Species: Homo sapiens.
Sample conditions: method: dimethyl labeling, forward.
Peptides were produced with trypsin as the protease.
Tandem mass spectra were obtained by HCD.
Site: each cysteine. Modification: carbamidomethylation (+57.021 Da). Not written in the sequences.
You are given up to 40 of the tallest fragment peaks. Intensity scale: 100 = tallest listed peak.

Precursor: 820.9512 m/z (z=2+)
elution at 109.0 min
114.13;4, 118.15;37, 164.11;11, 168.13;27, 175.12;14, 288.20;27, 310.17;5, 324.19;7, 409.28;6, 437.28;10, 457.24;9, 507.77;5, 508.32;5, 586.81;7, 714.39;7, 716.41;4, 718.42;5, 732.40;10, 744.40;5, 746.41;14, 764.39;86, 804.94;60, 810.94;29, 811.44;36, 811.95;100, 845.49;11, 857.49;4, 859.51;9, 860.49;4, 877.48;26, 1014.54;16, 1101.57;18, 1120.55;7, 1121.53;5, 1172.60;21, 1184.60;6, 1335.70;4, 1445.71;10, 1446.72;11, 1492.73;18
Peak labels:
- y1+, 175.12
- y2+, 288.20
- y6+, 764.39
- y7+, 877.48
- y8+, 1014.54
- y8++, 507.77
- y9+, 1101.57
- y10+, 1172.60
- y10++, 586.81
- b7-H2O+, 746.41
- b8-H2O+, 859.51
- b8-NH3+, 860.49
- b12-H2O+, 1335.70
- parent-H2O++, 811.95
First choice: Q[Deamidated]ILIASHLPSYELR [98%]
Formula: C75H121N19O22
Monoisotopic mass: 1639.8934 Da
Mass error: -3.4 ppm
Explained intensity: 50%
Backbone bonds with an ion: 7 of 13
Taxon: Homo sapiens
Observed mass: 1639.888 Da